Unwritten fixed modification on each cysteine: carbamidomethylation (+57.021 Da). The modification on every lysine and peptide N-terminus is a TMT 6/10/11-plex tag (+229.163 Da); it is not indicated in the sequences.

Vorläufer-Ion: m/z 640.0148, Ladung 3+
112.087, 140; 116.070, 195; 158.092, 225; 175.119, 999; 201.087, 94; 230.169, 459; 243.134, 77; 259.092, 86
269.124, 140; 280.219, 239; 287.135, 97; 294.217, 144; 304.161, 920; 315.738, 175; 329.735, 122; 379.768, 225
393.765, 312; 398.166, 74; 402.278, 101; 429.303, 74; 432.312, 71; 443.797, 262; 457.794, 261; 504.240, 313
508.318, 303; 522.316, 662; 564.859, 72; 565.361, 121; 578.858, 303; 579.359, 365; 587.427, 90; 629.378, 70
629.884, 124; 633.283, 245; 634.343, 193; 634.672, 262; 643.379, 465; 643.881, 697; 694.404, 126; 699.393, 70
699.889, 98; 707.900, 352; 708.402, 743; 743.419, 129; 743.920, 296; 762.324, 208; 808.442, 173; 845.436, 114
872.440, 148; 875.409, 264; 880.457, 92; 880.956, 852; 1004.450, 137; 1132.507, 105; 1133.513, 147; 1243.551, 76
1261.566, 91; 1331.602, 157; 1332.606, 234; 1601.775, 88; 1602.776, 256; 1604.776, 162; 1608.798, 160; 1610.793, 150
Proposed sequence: KAQQELEEAEER
Conf.: confident
PTMs: only the fixed ones; Calculated mass: 1917.0209 Da; Error: +0.9 ppm; Bond coverage: 11 of 11; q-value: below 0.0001
Ions assigned: 112.087 R-NH3 immonium; 158.092 y1-NH3; 175.119 y1; 201.087 internal-EA; 230.169 tag ion; 243.134 internal-EL; 259.092 internal-EE; 287.135 y2-NH3; 294.217 b1++; 304.161 y2; 329.735 b2++; 393.765 b3++; 457.794 b4++; 504.240 y4; 522.316 b5++; 578.858 b6++; 579.359 b6++ 13C; 587.427 b1; 633.283 y5; 634.343 precursor-NH3+++; 634.672 precursor-NH3+++ 13C; 643.379 b7++; 643.881 b7++ 13C; 699.393 b8-NH3++; 699.889 b8-NH3++ 13C; 707.900 b8++; 743.419 b9++; 762.324 y6; 875.409 y7; 1004.450 y8; 1132.507 y9; 1133.513 y9 13C; 1243.551 y10-NH3; 1331.602 y11; 1332.606 y11 13C

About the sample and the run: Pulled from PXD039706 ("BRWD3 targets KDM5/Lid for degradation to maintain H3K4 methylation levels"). Organism: Drosophila melanogaster. Protease used: trypsin. Fragmentation was carried out by HCD, with Orbitrap Fusion as the instrument.